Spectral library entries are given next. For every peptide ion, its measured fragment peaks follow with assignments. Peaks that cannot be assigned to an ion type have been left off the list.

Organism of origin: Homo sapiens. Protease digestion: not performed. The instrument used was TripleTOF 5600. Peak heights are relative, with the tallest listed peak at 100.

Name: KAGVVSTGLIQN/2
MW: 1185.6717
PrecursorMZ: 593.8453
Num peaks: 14
244.092 59 y2-NH3
261.119 30 y2
356.227 27 b4
374.204 22 y3
427.297 19 a5
455.295 23 b5
585.322 20 parent-NH3^2
700.405 21 b8
785.485 38 a9
813.455 67 y8-H2O
813.486 100 b9
909.558 35 b10-NH3
926.566 64 b10
1054.633 55 b11
Estimated probability: 99%